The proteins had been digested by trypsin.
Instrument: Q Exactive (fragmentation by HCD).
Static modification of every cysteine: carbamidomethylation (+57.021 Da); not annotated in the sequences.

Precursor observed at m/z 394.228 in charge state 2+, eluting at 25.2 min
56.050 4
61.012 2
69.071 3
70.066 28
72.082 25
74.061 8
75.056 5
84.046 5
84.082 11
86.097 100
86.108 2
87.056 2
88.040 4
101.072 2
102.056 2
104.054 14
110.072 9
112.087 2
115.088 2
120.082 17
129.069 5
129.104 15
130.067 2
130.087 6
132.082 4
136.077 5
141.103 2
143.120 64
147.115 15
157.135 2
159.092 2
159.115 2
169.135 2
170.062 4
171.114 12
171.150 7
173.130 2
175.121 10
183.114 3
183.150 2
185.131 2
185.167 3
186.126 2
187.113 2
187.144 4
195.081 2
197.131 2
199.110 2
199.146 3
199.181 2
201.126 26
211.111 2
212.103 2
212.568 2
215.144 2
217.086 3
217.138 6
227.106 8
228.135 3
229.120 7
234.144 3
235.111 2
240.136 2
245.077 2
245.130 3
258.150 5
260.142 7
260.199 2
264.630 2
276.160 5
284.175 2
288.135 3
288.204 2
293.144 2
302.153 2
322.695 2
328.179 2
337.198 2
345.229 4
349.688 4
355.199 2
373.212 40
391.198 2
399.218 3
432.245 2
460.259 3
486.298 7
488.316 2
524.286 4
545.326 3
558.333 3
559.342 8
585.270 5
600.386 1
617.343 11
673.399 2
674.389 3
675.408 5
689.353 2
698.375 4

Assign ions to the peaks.
147.115 y1 +K, 276.160 y2 +E, 373.212 y3 +P, 486.298 y4 +L, 617.343 y5 +M, 171.114 b2 +GI, 302.153 b3 +M, 129.104 y1-18, 130.087 y1-17, 258.150 y2-18, 355.199 y3-18, 143.120 a2, 199.110 internal PE-28, 227.106 internal PE, 70.066 imm. P, 84.046 imm. E-18, 84.082 imm. K-17, 86.097 imm. L/I, 102.056 imm. E, 104.054 imm. M

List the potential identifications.
GIMLPEK
Assignment confidence: probable
Lower-ranked matches: none

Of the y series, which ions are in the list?
y1, y2, y3, y4 and y5.